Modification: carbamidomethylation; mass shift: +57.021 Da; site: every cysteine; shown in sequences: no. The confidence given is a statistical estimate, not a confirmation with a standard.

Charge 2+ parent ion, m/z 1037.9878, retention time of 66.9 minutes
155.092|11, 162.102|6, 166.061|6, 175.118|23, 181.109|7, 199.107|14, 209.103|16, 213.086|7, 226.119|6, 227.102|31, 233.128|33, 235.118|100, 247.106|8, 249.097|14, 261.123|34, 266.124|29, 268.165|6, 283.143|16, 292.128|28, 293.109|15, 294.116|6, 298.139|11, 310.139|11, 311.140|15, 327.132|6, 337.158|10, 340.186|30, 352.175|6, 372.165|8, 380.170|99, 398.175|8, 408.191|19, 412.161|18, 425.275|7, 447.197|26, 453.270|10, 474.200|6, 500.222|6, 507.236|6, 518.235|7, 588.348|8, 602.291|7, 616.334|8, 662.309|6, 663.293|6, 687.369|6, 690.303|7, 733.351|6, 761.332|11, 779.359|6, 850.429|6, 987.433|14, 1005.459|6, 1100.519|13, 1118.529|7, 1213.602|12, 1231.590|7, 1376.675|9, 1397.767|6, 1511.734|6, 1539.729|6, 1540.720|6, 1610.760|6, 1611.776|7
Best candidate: HPYFYAPELLYYAHQY, very strong, 99%
Precursor mass error: -0.7 ppm
Cleavages seen: 5 of 15
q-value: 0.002
Organism: Vicugna pacos
Measured neutral mass: 2073.961 Da
Fragment assignments: y2 310.139 | y3 447.197 | y4 518.235 | b2 235.118 | b9 1118.529 | y2-H2O 292.128 | y2-NH3 293.109 | y4-H2O 500.222 | b3-H2O 380.170 | b5-H2O 690.303 | b6-H2O 761.332 | b8-H2O 987.433 | b9-H2O 1100.519 | b10-H2O 1213.602 | b11-H2O 1376.675 | b12-H2O 1539.729 | b13-H2O 1610.760 | int(AH-CO) 181.109 | int(PE-CO) 199.107 | int(AH) 209.103 | int(PE) 227.102 | int(PY-CO) 233.128 | int(PY) 261.123 | int(HQ) 266.124 | int(YF-CO) 283.143 | int(APE) 298.139 | int(YF) 311.140 | int(YY) 327.132 | int(PEL) 340.186 | int(YAH) 372.165 | int(PYF) 408.191 | int(PELL) 453.270 | int(YFY) 474.200 | int(PELLY) 616.334 | b12-H2O 13C 1540.720 | b13-H2O 13C 1611.776

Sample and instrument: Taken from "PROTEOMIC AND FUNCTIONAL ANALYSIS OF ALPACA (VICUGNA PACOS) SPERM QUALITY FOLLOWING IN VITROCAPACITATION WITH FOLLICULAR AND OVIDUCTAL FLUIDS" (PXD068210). The sample is from Vicugna pacos. Protein digestion was performed with trypsin. Note that the data were acquired on Q Exactive with HCD fragmentation.